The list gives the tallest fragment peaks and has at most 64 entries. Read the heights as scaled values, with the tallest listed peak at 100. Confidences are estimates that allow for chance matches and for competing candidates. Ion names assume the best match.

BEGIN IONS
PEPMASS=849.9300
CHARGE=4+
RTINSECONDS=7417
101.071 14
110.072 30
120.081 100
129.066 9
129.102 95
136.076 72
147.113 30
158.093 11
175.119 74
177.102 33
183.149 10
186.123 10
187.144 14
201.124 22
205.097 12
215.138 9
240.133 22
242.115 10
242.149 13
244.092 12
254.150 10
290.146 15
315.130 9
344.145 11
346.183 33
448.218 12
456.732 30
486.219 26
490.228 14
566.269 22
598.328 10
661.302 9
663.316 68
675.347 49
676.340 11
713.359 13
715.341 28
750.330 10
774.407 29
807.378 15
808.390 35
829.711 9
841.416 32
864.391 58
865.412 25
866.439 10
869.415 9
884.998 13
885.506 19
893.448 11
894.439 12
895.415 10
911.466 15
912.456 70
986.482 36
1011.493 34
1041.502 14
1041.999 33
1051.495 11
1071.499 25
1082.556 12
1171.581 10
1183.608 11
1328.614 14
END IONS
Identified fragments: 101.071 (Imm-Q), 110.072 (Imm-H), 120.081 (b2-18(2+)), 158.093 (y1-17), 175.119 (y1), 186.123 (int GK), 187.144 (int TL-28), 201.124 (int LS), 215.138 (int TL), 240.133 (b2-17), 242.149 (int LQ), 244.092 (int DQ), 290.146 (y2), 315.130 (int DQA), 448.218 (b8-17(2+)), 456.732 (b8(2+)), 490.228 (y4), 598.328 (b5), 675.347 (y6), 713.359 (b6), 715.341 (y13(2+)), 774.407 (y7), 808.390 (y15(2+)), 841.416 (b7), 893.448 (y17(2+)), 894.439 (b8-18), 895.415 (b8-17), 911.466 (y8), 912.456 (b8), 986.482 (y19(2+)), 1041.502 (y20-18(2+)), 1041.999 (y20-17(2+)), 1071.499 (y9), 1082.556 (b10), 1183.608 (b11), 1328.614 (y12)
Proposed sequence: KQQNVDQAVATLQGEGLSVTGTVC[Carbamidomethyl]HVGKAEDR isolated at M+1
P(correct): 0.90
Elemental formula: C140H235N45O51S
Share of listed intensity explained: 56%
Cleavages seen: 18 of 31
Residues whose order the peaks leave open: K1-V5, V9-A10, L12-Q13, G14-E15, G16-L17, S18-V19, G21-V23, G27-K28, A29-E30

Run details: Sample organism: Homo sapiens. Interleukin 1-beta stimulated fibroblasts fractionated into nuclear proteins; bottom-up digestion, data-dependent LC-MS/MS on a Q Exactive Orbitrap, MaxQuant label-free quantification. Sample conditions: material: fibroblast cells; treatment: interleukin 1-beta; extract: nuclear protein fraction; method: data-dependent LC-MS/MS, Q Exactive, label-free. The proteins underwent trypsin digestion. Fragmentation mode: HCD.